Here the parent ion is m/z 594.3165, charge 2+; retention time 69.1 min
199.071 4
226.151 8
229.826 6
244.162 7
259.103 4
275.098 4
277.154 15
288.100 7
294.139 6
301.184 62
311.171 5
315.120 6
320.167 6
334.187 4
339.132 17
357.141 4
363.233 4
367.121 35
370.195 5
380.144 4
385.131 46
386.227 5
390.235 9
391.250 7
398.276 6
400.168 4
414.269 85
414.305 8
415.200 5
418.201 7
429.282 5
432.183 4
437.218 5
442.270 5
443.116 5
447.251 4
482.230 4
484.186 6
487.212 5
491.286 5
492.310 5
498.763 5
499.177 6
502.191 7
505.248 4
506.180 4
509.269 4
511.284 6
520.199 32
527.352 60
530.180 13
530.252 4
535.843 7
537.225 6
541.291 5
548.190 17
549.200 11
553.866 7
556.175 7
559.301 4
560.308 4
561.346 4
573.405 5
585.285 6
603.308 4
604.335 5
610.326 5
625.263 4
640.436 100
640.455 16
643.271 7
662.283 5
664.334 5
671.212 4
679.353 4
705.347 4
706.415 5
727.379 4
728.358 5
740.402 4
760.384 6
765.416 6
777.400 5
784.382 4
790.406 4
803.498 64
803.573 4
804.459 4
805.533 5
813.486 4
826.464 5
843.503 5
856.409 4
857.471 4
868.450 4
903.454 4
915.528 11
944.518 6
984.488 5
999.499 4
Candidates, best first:
1) (-17.03)-QGSEYLIIGPK 0.99
Precursor mass error: -4.2 ppm; Matched intensity: 56%; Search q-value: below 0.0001; Protein match: Complement component c3b, tandem duplicate 2 (LOC116065646, A0A8C9XMR8); Precursor neutral mass: 1186.618 Da; Order taken from the database: Q1-E4, P10-K11
Fragment matches:
226.151  y2-H2O
244.162  y2
277.154  int YL
301.184  y3
367.121  b4-H2O
380.144  int SEY
385.131  b4
390.235  int YLI
414.269  y4
520.199  a5
527.352  y5
530.180  b5-H2O
548.190  b5
640.436  y6
643.271  b6-H2O
803.498  y7

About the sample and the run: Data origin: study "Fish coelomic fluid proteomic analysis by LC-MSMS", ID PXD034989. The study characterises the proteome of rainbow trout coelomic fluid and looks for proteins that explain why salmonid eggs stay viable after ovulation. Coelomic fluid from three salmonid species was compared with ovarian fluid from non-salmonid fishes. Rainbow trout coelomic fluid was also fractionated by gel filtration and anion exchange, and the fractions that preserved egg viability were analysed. Proteins were subjected to digestion with trypsin. Recorded on timsTOF Pro.